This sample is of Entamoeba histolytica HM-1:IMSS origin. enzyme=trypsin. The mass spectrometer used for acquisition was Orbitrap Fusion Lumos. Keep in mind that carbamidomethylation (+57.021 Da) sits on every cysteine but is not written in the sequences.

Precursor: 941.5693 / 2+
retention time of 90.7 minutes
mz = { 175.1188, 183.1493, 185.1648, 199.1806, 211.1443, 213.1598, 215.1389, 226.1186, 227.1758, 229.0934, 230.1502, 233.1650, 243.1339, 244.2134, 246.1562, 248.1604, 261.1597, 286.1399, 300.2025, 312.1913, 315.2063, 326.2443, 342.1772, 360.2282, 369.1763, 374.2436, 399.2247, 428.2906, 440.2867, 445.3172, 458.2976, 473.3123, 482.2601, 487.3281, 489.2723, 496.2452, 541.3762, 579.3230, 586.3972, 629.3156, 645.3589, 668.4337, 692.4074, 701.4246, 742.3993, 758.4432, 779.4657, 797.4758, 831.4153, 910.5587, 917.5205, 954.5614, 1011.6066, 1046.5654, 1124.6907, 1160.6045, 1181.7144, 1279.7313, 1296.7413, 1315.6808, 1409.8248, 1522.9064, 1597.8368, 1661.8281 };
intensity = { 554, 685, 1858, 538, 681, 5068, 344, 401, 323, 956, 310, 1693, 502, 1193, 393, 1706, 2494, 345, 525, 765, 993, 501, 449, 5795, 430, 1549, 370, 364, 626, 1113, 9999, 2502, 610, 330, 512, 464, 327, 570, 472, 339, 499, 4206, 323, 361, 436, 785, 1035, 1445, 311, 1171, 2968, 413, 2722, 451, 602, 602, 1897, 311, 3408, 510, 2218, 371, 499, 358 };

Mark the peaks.
y4+: 458.2976
b3+: 360.2282
b2+: 213.1598
y6+: 668.4337
y12+: 1296.7413
y9+: 1011.6066
b4+: 473.3123
int. LF: 261.1597
y13+: 1409.8248
y11+: 1181.7144
a2+: 185.1648
y2+: 248.1604
int. LF-CO: 233.1650
int. LFL: 374.2436
y7+: 797.4758
y8+: 910.5587
a4+: 445.3172
y7-H2O+: 779.4657
b7+: 758.4432
int. PLT: 312.1913
int. PI-CO: 183.1493
int. PI: 211.1443
y4-H2O+: 440.2867
y10+: 1124.6907
int. LI-CO: 199.1806
int. FLID: 489.2723
int. IE: 243.1339
b5+: 586.3972
b9-H2O+: 954.5614
y14+: 1522.9064
int. LIDG: 399.2247
b6+: 701.4246
int. IDG: 286.1399
int. LT: 215.1389
int. LFLI: 487.3281
int. LI: 227.1758
y2-H2O+: 230.1502

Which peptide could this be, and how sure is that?
VLFLIDGLTIEPIPLTK (high)

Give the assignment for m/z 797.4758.
The ion at m/z 797.4758 is y7+, corresponding to the last 7 residues (EPIPLTK), charge 1+.

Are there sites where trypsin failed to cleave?
No missed cleavages.